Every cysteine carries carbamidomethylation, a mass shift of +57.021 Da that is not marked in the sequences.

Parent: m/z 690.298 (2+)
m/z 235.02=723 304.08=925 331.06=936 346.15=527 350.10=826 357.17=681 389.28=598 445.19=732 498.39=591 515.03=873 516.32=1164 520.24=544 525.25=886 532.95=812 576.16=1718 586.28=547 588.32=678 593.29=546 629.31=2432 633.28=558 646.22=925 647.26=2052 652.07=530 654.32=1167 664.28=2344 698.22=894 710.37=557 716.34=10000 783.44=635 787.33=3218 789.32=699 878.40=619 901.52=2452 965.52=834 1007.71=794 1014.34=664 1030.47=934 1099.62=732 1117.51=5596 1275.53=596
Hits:
#1 MMSENAPDDLEK | 99%
Mods: none
Molecular formula: C55H90N14O23S2
Backbone bonds with an ion: 6 of 11
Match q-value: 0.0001
Neutral mass: 1378.581 Da
Order not shown by the fragments: P7-D9, L10-K12
Matched peaks: 389.28 (y3), 716.34 (y6), 787.33 (y7), 901.52 (y8), 1030.47 (y9), 1117.51 (y10), 350.10 (b3), 593.29 (b5), 664.28 (b6), 1099.62 (y10-H2O), 576.16 (b5-NH3), 646.22 (b6-H2O), 647.26 (b6-NH3), 235.02 (a2)

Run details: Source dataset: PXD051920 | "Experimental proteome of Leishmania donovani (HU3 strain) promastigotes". Source species: Leishmania donovani. Recorded for this sample: strain: HU3; material: promastigote cells; time: mid-logarithmic growth phase; medium: RPMI with 10% fetal bovine serum and hemin. Digestion was done with trypsin. Source instrument: LTQ Orbitrap Velos. Fragments were measured at unit resolution, so match them within 0.5 m/z.